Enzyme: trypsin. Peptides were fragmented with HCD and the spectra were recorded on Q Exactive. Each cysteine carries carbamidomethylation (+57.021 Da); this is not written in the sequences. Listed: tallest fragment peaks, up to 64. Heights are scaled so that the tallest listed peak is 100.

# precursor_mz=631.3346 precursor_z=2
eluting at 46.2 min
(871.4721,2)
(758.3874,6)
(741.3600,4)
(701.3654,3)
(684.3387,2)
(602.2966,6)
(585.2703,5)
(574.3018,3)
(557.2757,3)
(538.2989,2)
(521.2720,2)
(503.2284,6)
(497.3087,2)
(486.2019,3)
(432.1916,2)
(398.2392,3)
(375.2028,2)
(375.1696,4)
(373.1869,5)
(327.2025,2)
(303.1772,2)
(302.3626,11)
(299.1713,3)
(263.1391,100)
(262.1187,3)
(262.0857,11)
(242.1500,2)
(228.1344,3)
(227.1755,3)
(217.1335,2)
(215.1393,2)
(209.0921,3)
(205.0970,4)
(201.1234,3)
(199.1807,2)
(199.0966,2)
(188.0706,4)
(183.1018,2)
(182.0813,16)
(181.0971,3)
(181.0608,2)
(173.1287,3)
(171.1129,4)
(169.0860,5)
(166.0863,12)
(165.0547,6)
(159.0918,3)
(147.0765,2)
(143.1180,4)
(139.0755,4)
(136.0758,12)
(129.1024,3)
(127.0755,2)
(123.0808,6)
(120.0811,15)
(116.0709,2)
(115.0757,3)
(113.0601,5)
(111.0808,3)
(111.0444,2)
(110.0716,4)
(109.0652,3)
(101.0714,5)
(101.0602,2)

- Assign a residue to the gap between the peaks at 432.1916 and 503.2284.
  The spacing of 71.0368 matches alanine (A), whose residue mass is 71.0371.

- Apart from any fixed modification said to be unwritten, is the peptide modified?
  Yes, it is modified: oxidation on M2.

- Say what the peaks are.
  166.09 is y1 +F | 263.14 is y2 +P | 262.09 is b2 +NM(ox) | 375.17 is b3 +I | 432.19 is b4 +G | 503.23 is b5 +A | 602.30 is b6 +V | 701.37 is b7 +V | 758.39 is b8 +G | 871.47 is b9 +L | 373.19 is y3-H2O | 486.20 is b5-NH3 | 538.30 is b6-CH4SO | 585.27 is b6-NH3 | 684.34 is b7-NH3 | 741.36 is b8-NH3 | 574.30 is a6 | 143.12 is internal IG-CO | 171.11 is internal IG | 228.13 is internal GAV | 242.15 is internal LQ | 299.17 is internal GLQ | 327.20 is internal GAVV | 398.24 is internal VGLQ | 101.07 is imm(Q) | 120.08 is imm(F)

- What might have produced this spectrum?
  NM(ox)IGAVVGLQPF, 0.99

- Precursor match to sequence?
  Theory gives m/z 631.3341; the error is then +0.8 ppm.